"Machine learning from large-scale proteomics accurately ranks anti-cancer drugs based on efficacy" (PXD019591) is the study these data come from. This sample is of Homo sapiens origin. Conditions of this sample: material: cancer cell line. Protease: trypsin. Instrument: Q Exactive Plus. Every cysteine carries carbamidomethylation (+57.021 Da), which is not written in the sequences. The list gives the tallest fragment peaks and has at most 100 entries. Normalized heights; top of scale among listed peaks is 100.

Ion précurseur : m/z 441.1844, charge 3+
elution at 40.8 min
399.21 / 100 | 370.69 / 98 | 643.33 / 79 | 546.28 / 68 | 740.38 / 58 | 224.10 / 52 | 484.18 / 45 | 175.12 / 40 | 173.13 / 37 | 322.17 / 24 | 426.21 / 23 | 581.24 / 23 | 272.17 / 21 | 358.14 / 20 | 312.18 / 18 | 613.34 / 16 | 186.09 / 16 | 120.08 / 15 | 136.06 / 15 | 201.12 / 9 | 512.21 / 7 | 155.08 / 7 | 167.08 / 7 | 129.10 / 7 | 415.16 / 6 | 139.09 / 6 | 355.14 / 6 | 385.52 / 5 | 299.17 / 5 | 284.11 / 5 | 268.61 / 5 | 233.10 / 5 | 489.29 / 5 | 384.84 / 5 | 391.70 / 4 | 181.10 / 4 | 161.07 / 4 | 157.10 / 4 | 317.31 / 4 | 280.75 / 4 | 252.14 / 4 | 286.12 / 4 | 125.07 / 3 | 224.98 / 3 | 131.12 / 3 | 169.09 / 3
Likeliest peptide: S(+79.97)PGMEPPFSHR
Confidence in the match: 0.99
Mods: phosphorylation on S1; Elemental formula: C54H81N16O19PS; Intensity explained: 78%; Organism: Homo sapiens
Peak annotations:
175.12 → y1+
312.18 → y2+
399.21 → y3+
546.28 → y4+
643.33 → y5+
322.17 → y5++
740.38 → y6+
370.69 → y6++
385.52 → y10+++
426.21 → y7-H2O++
167.08 → b2-H3PO4+
224.10 → b3-H3PO4+
355.14 → b4-H3PO4+
484.18 → b5-H3PO4+
581.24 → b6-H3PO4+
155.08 → internal PG
286.12 → internal PGM
358.14 → internal MEP
415.16 → internal PGME
512.21 → internal PGMEP
120.08 → F immonium